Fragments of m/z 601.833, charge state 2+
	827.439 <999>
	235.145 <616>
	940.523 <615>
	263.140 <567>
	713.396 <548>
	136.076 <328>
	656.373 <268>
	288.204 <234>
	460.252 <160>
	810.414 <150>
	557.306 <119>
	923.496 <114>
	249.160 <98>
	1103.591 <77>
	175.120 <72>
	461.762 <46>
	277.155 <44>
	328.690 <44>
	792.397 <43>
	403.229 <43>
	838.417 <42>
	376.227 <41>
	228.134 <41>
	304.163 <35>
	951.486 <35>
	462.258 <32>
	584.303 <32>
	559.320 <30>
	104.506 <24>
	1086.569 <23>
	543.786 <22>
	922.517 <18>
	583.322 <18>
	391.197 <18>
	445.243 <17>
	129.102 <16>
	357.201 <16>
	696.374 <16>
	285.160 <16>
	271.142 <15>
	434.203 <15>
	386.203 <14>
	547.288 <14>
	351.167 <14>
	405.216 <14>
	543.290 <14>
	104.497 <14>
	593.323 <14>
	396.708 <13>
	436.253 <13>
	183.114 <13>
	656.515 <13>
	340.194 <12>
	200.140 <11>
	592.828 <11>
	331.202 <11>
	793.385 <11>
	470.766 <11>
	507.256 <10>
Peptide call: VYINGPVGVER - firm
Molecular formula: C54H87N15O16 | Matched intensity: 87% | Bonds covered: 10 of 10 | Protein: Small ribosomal subunit protein eS19 (rps19e, Q6M0W2) | Protein positions: 61-71 | Organism: Methanococcus maripaludis
Explained peaks: {"y1 +R": 175.120, "y2 +E": 304.163, "y3 +V": 403.229, "y4 +G": 460.252, "y5 +V": 559.320, "y6 +P": 656.373, "y6++": 328.690, "y7 +G": 713.396, "y7++": 357.201, "y8 +N": 827.439, "y9 +I": 940.523, "y9++": 470.766, "y10 +Y": 1103.591, "b2 +VY": 263.140, "b3 +I": 376.227, "b5 +NG": 547.288, "y3-NH3": 386.203, "y7-NH3": 696.374, "y8-NH3": 810.414, "y8-H2O++": 405.216, "y9-H2O": 922.517, "y9-NH3": 923.496, "y9-H2O++": 461.762, "y10-NH3": 1086.569, "y10-H2O++": 543.290, "y10-NH3++": 543.786, "a2": 235.145, "precursor-H2O++": 592.828, "precursor-NH3++": 593.323, "internal IN-CO": 200.140, "internal IN": 228.134, "internal YI-CO": 249.160, "internal YI": 277.155, "internal YIN": 391.197, "immonium Y": 136.076}

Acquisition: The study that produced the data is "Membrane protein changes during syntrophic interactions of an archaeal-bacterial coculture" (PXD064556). The study covers Nitratidesulfovibrio vulgaris str. Hildenborough and Methanococcus maripaludis S2. Conditions of this sample: treatment: monoculture; material: whole cells; medium: CCMA medium, anaerobic, 37 °C; time: stationary phase. Digestion was done with trypsin. Precursors were fragmented using HCD; instrument: Orbitrap Exploris 480.